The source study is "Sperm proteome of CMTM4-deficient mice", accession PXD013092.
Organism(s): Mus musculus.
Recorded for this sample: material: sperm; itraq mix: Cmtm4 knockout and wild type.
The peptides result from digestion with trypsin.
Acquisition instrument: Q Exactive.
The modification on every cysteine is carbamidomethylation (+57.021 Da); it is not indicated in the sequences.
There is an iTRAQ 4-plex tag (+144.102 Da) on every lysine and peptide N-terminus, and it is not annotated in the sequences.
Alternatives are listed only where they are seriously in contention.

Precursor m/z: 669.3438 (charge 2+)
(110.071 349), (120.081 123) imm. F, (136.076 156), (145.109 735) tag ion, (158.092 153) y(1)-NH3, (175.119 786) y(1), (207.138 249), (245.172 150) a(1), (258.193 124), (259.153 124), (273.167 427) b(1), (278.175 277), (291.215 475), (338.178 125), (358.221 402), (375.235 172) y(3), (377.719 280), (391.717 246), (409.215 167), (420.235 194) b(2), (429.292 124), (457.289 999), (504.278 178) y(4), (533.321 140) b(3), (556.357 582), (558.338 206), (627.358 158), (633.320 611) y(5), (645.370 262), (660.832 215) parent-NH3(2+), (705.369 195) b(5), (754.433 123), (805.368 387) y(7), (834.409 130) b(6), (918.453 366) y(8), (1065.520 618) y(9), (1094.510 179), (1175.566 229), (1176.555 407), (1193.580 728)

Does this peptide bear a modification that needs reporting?
No, none.

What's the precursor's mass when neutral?
The expression (m/z − 1.00728) × 2 evaluates to 1336.673 Da.

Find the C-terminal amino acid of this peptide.
Arginine, written R.

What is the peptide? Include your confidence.
QFLGDEETVR
Confidence: 0.99

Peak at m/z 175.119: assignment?
m/z 175.119 is assigned as y(1), that is, the last residue (R), charge 1+.

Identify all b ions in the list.
b1, b2, b3, b5 and b6.

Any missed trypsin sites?
No missed cleavages.